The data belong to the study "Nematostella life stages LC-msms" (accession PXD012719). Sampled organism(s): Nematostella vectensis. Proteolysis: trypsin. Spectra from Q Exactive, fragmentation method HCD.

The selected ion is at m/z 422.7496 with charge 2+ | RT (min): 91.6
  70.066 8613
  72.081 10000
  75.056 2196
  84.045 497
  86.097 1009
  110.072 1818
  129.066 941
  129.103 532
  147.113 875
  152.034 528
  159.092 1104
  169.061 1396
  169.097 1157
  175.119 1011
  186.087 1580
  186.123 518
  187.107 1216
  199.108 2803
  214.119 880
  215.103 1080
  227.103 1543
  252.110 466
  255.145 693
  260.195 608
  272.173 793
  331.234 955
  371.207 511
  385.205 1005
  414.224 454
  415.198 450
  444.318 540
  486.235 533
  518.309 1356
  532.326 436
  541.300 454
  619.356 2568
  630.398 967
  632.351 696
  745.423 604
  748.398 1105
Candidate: VDWLALK
Confidence: very strong
PTMs: none
Molecular formula: C41H65N9O10
Monoisotopic mass: 843.4854 Da
Precursor mass error: -0.9 ppm
Bond coverage: 6 of 6
Observed mass: 843.485 Da
Interpreted peaks:
mz,ion
72.08,V immonium
86.10,L/I immonium
129.10,y1-H2O
147.11,y1
159.09,W immonium
187.11,a2
215.10,b2
260.20,y2
331.23,y3
371.21,internal WLA
415.20,internal DWL
444.32,y4
486.24,internal DWLA
630.40,y5
745.42,y6